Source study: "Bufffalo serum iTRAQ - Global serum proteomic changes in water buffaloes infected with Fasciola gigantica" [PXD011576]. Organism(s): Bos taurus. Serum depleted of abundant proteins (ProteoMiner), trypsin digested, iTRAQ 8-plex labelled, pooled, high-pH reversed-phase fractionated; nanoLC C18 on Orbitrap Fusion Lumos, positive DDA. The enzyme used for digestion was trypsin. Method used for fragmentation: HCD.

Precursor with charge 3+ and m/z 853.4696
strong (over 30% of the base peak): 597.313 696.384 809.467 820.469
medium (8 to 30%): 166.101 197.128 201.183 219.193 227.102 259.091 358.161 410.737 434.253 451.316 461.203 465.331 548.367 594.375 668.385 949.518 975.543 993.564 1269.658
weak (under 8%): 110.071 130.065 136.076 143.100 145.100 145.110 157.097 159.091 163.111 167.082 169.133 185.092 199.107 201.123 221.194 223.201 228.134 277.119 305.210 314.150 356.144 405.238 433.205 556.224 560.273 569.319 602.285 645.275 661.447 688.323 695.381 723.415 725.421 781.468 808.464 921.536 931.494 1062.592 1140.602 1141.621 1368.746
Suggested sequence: (+304.21)-EYVLPSFEVQLEPEE(+14.02)K(+304.21), probability 90%
PTMs: an iTRAQ 8-plex tag on the N-terminus, methylation on E15 and an iTRAQ 8-plex tag on K16
Elemental formula: C104[13C]14H184N24[15N]2O36
Intensity explained: 64%
Protein: Complement C3 (C3, Q2UVX4)
Taxon: Bos taurus
Order not fixed by the main ion series: P5-E8, V9-Q10
Peak assignments: 136.08 Imm-Y; 157.10 internal-PS-28; 167.08 internal-PS-18; 185.09 internal-PS; 199.11 internal-EP-28; 227.10 internal-EP; 228.13 internal-VQ; 277.12 internal-FE; 305.21 whole tag; 356.14 internal-EPE; 410.74 y4^2+; 434.25 b1; 451.32 y1; 461.20 internal-PSFE; 569.32 a2; 594.38 y2; 597.31 b2; 668.39 a3; 688.32 internal-PSFEVQ; 696.38 b3; 723.42 y3; 781.47 a4; 809.47 b4; 820.47 y4; 931.49 y5-18; 949.52 y5; 975.54 b6-18; 1062.59 y6; 1269.66 b8